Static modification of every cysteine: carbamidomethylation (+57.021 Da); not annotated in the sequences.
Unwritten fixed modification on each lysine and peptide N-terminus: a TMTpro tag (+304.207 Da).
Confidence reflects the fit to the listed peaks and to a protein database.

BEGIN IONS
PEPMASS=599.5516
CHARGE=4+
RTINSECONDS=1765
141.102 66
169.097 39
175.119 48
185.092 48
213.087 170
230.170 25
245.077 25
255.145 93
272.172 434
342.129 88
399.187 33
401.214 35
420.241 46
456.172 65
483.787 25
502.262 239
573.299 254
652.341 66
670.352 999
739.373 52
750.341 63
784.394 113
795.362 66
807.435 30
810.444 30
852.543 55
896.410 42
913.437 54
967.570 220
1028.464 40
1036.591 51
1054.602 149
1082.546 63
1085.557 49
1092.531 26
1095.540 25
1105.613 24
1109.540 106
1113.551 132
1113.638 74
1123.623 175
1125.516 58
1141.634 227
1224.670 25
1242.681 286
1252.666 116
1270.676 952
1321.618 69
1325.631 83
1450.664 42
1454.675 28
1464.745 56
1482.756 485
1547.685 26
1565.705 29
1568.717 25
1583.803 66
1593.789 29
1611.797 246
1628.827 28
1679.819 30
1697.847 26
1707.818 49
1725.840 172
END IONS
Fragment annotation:
y1 +R 175.119
y2 +P 272.172
y3 +E 401.214
y4 +T 502.262
y5 +A 573.299
y6 +P 670.352
y7 +N 784.394
y8 +E 913.437
y9 +D 1028.464
y10 +P 1125.516
b1 +D 420.241
b2 +K 852.543
b3 +D 967.570
b4 +S 1054.602
b5 +S 1141.634
b6 +E 1270.676
b8 +PD 1482.756
b9 +E 1611.797
b10 +N 1725.840
y2-NH3 255.145
y6-H2O 652.341
y8-NH3 896.410
b4-H2O 1036.591
b5-H2O 1123.623
b6-H2O 1252.666
b8-H2O 1464.745
b9-H2O 1593.789
b10-H2O 1707.818
a5 1113.638
a6 1242.681
a9 1583.803
a10 1697.847
internal PA-CO 141.102
internal PA 169.097
internal PD-CO 185.092
internal PD 213.087
internal DE 245.077
internal EPD 342.129
internal PATE 399.187
internal PDEN 456.172
Interpretation: DKDSSEPDENPATEPR - 99%
Chemical formula: C87[13C]14H161N23[15N]4O39 | Monoisotopic mass: 2394.1796 Da | Error: -1.0 ppm | Matched intensity: 86% | Bonds covered: 15 of 15 | Organism: Rattus norvegicus | Neutral mass: 2394.177 Da | Stretches of unproven order: none

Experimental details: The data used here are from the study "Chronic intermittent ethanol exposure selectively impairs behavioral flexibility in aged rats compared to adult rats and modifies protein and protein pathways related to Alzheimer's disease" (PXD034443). Source species: Rattus norvegicus. Experimental condition: material: hippocampus; time: aged (70 weeks old at start); tmt mix: ethanol gavage and water gavage rats; fraction: 10. Proteolytic enzyme: trypsin. The instrument in this experiment was Q Exactive HF.